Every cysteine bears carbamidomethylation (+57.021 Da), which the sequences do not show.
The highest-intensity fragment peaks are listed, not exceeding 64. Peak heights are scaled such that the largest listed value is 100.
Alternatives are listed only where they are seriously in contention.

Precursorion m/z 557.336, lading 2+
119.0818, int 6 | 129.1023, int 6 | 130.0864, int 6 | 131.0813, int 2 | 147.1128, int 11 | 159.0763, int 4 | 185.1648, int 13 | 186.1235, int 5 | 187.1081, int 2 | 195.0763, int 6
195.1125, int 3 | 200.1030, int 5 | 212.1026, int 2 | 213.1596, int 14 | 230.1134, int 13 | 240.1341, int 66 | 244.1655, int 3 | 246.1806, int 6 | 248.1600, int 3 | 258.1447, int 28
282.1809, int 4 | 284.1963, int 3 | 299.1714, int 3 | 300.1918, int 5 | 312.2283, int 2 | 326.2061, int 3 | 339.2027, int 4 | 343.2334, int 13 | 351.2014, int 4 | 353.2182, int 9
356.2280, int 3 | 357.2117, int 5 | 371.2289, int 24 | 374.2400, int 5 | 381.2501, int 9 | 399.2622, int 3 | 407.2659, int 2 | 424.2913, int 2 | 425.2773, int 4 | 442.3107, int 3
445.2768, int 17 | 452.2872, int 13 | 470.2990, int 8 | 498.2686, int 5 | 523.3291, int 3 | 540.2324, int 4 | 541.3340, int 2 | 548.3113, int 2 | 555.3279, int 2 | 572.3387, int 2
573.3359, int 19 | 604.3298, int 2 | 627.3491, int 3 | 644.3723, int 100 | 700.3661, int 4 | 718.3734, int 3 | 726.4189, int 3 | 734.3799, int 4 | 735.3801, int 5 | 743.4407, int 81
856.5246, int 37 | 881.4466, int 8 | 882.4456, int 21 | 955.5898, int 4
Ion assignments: {"644.3723": "y6+", "743.4407": "y7+", "240.1341": "b3-H2O+", "856.5246": "y8+", "258.1447": "b3+", "371.2289": "b4+", "573.3359": "y5+", "445.2768": "y4+", "213.1596": "VL internal", "185.1648": "VL-CO internal", "452.2872": "b5-H2O+", "343.2334": "a4+", "147.1128": "y1+", "353.2182": "b4-H2O+", "470.2990": "b5+", "246.1806": "y2+", "130.0864": "y1-NH3+", "129.1023": "y1-H2O+", "357.2117": "y3-NH3+", "300.1918": "SVL internal", "374.2400": "y3+", "200.1030": "AQ internal", "159.0763": "b2+", "282.1809": "SVL-H2O internal", "955.5898": "y9+", "356.2280": "y3-H2O+", "627.3491": "y6-NH3+", "284.1963": "LVA internal", "299.1714": "VAQ internal", "523.3291": "b6-H2O+", "726.4189": "y7-NH3+", "399.2622": "SVLV internal", "312.2283": "VLV internal", "187.1081": "SV internal", "541.3340": "b6+", "131.0813": "a2+"}
Peptide call: ASVLVAQAQVK, almost certain, 99%
Modified residues: none | Calculated mass: 1112.6554 Da | Explained intensity: 80% | Protein: Outer dynein arm-docking complex subunit 4 (ODAD4, Q96NG3) | Protein positions: 439-449 | Protein's organism: Homo sapiens | Neutral mass: 1112.657 Da

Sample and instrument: In terms of species, the sample is from Homo sapiens. Fragmentation was carried out by HCD.